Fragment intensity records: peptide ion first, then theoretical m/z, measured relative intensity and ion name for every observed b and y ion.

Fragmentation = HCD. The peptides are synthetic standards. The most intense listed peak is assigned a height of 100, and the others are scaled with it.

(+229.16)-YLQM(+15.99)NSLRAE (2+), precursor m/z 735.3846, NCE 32
148.060 12 y1
219.098 15 y2
375.199 12 y3
393.234 100 b1
488.283 15 y4
506.318 77 b2
575.315 62 y5
626.339 51 b8++
634.376 85 b3
661.858 19 b9++
689.358 33 y6
781.412 15 b4
836.393 10 y7
895.455 11 b5
964.452 25 y8
982.487 22 b6
1077.536 34 y9
1095.571 8 b7
1251.672 81 b8

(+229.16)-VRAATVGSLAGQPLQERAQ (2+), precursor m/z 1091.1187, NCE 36
147.076 39 y1
329.239 31 b1
374.215 51 y3
485.340 32 b2
503.257 23 y4
606.867 18 b11++
670.896 64 b12++
839.994 24 b15++
841.453 45 y7
927.003 21 y18++
982.566 100 b17++
1018.084 29 b18++
1026.533 41 y9
1097.570 30 y10
1155.705 20 b10
1212.726 28 b11
1340.785 61 b12
1354.707 39 y13
1554.823 26 y15
1696.898 21 y17

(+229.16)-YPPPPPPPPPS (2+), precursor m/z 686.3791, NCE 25
203.103 4 y2
300.155 55 y3
393.234 23 b1
397.208 100 y4
490.286 8 b2
494.261 90 y5
587.339 8 b3
591.314 48 y6
684.392 14 b4
688.366 15 y7
781.445 15 b5
785.419 7 y8
878.497 14 b6
975.550 10 b7
979.525 3 y10
1072.603 6 b8

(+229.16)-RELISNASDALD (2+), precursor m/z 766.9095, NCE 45
134.045 3 y1
247.129 12 y2
386.271 19 b1
471.782 94 b6++
507.301 28 b7++
515.314 16 b2
550.817 17 b8++
608.330 100 b9++
628.398 15 b3
643.849 4 b10++
741.482 12 b4
828.514 8 b5
942.557 23 b6
1013.594 3 b7
1215.653 31 b9
1286.690 2 b10

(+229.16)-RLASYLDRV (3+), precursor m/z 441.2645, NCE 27
118.086 4 y1
193.639 7 b1++
250.181 2 b2++
251.653 3 y4++
274.187 36 y2
285.700 3 b3++
329.216 6 b4++
333.184 2 y5++
376.701 1 y6++
386.271 1 b1
389.214 12 y3
410.748 11 b5++
467.290 17 b6++
502.298 28 y4
524.803 100 b7++
665.362 12 y5
752.394 8 y6
823.431 3 y7

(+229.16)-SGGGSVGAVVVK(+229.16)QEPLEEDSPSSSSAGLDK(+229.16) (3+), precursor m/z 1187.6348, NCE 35
317.202 13 b1
374.224 6 b2
376.276 100 y1
431.245 6 b3
488.267 8 b4
491.303 15 y2
575.299 19 b5
604.387 6 y3
661.408 29 y4
674.367 15 b6
728.948 29 b12++
731.389 12 b7
732.445 13 y5
792.977 25 b13++
802.426 44 b8
819.477 15 y6
857.499 60 b14++
901.494 40 b9
906.025 8 b15++
906.509 19 y7
962.567 8 b16++
993.541 10 y8
1000.562 37 b10
1027.088 12 b17++
1080.573 6 y9
1091.610 6 b18++
1099.631 25 b11
1149.123 23 b19++
1177.626 31 y10
1192.639 8 b20++
1231.637 6 y19++
1264.658 46 y11
1281.171 4 y20++
1284.682 4 b22++
1379.685 12 y12
1456.889 12 b12
1594.340 10 y28++
1637.770 4 y14
1713.990 8 b14

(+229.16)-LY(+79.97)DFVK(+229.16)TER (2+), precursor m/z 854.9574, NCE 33
175.119 81 y1
304.162 15 y2
343.254 36 b1
405.209 32 y3
504.806 16 y6++
562.319 2 y7++
586.284 9 b2
652.856 8 b6++
683.834 5 y8++
701.311 100 b3
703.380 1 b7++
762.467 25 y4
767.902 35 b8++
848.379 10 b4
861.536 8 y5
947.448 12 b5
1008.604 52 y6
1123.631 5 y7
1304.706 4 b6
1366.661 5 y8
1534.796 6 b8

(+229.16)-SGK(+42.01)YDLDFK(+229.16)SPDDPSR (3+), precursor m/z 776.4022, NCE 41
175.119 35 y1
262.151 3 y2
317.202 6 b1
359.204 100 y3
374.224 4 b2
474.231 5 y4
544.329 11 b3
686.310 1 y6
707.393 3 b4
822.419 12 b5
935.504 1 b6
1050.531 6 b7

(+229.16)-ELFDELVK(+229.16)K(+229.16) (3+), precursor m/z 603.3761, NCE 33
359.213 24 b1
367.270 6 y2++
376.276 19 y1
416.805 12 y3++
472.297 12 b2
473.347 30 y4++
537.868 100 y5++
595.381 17 y6++
619.365 9 b3
668.916 28 y7++
716.926 18 b8++
725.458 41 y8++
733.534 11 y2
734.392 54 b4
832.602 5 y3
863.435 20 b5
945.686 1 y4
976.519 8 b6
1075.587 6 b7
1189.756 2 y6

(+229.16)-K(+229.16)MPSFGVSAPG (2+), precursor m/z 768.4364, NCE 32
173.092 88 y2
244.129 10 y3
525.315 11 b5++
553.825 56 b6++
587.428 12 b1
603.359 55 b7++
646.875 100 b8++
682.394 37 b9++
718.469 11 b2
902.553 2 b4
1049.622 2 b5
1106.643 5 b6
1205.712 4 b7
1292.744 5 b8
1363.781 4 b9